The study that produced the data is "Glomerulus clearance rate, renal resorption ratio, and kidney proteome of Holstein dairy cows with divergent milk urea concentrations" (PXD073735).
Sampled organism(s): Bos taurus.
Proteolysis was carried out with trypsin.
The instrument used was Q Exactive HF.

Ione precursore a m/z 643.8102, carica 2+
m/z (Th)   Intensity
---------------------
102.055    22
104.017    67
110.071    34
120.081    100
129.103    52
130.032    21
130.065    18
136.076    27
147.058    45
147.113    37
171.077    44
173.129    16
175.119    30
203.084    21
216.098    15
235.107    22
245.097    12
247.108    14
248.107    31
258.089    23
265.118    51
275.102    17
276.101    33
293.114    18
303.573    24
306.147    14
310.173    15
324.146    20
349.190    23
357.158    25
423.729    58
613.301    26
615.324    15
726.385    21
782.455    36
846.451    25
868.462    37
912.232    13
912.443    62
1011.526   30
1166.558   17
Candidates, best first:
* C[Propionamide]TVGEITYAMK - 99%
Mods: propionamide on C1; Monoisotopic mass: 1285.6046 Da; Precursor mass error: +0.9 ppm; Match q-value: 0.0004; Protein: Methylmalonyl-CoA mutase, mitochondrial (MMUT, Q9GK13); Protein positions: 560-570; Organism: Bos taurus; Order taken from the database: C1-T2, G4-E5, T7-Y8, A9-M10
Ions assigned: imm. E at 102.055, y1-H2O at 129.103, imm. Y at 136.076, a1 at 147.058, y1 at 147.113, a2 at 248.107, b2-H2O at 258.089, b2 at 276.101, y3 at 349.190, b3-H2O at 357.158, y5 at 613.301, y6 at 726.385, y8 at 912.443, y9 at 1011.526